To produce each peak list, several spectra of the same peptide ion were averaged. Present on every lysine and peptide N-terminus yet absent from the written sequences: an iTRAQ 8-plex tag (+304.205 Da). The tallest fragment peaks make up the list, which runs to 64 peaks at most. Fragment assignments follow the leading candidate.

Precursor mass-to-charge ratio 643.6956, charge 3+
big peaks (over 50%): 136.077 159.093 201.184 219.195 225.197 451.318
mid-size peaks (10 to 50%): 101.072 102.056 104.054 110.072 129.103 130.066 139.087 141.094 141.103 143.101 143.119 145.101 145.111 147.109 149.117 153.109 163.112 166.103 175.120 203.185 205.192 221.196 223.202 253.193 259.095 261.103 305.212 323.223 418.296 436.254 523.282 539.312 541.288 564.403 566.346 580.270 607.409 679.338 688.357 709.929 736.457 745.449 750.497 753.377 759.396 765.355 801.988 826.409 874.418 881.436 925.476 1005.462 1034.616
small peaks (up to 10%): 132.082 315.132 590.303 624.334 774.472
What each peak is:
mz,ion
451.318,y1+ +K
564.403,y2+ +I
436.254,b1+ +M
523.282,b2+ +S
624.334,b3+ +T
753.377,b4+ +E
881.436,b5+ +Q
101.072,imm Q
102.056,imm E
104.054,imm M
159.093,imm W
305.212,whole tag
Suggested sequence: MSTEQLNAWIK (confident, 99%)
Modifications: only the fixed ones
Molecular formula: C72[13C]14H141N21[15N]2O24S
Calculated monoisotopic mass: 1928.0651 Da
Intensity explained: 25%
From protein: Thiosulfate sulfurtransferase YnjE (ynjE, P78067)
Position in protein: 79-89
Order not shown by the fragments: L6-W9

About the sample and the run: Sample from Escherichia coli. Ions fragmented via HCD.